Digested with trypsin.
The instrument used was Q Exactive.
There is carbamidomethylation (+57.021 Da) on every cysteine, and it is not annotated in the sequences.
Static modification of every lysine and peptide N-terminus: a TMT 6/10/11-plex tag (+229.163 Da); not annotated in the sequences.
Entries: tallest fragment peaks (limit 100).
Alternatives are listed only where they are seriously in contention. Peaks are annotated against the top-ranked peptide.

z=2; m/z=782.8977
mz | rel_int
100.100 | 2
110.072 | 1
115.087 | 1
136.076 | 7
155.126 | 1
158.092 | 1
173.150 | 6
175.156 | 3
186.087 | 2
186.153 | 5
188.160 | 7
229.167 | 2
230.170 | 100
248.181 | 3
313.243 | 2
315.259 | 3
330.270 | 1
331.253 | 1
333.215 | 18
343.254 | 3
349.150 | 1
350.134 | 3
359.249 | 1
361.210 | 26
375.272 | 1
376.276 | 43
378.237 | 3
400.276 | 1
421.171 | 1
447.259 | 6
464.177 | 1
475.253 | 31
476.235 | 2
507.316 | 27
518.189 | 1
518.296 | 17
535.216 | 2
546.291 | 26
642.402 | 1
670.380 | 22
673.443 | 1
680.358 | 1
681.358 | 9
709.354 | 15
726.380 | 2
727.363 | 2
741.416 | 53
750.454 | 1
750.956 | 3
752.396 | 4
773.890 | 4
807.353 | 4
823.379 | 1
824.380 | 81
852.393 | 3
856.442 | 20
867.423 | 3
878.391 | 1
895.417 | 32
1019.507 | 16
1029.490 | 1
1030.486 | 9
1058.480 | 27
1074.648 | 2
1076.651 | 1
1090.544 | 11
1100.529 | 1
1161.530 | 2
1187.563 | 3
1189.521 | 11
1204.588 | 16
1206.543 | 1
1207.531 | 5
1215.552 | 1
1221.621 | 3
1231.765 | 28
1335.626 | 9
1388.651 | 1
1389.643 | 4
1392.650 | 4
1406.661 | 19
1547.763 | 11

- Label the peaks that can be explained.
  376.28 is y1, 507.32 is y2, 670.38 is y3, 741.42 is y4, 856.44 is y5, 1019.51 is y6, 1090.54 is y7, 1204.59 is y8, 361.21 is b1, 475.25 is b2, 546.29 is b3, 709.35 is b4, 824.38 is b5, 895.42 is b6, 1058.48 is b7, 1189.52 is b8, 359.25 is y1-17, 1187.56 is y8-17, 807.35 is b5-17, 878.39 is b6-17, 333.22 is a1, 447.26 is a2, 518.30 is a3, 681.36 is a4, 867.42 is a6, 1030.49 is a7, 1161.53 is a8, 773.89 is precursor-18^2, 158.09 is int. NA-28, 186.09 is int. NA, 349.15 is int. NAY, 350.13 is int. AYD, 421.17 is int. AYDA, 464.18 is int. NAYD, 136.08 is Y immonium, 230.17 is cleaved tag

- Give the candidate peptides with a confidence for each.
  - MNAYDAYMK | 99%

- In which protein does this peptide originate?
  Bacilliredoxin SAV1428 (SAV1428, Q99U60), residues 1 to 9.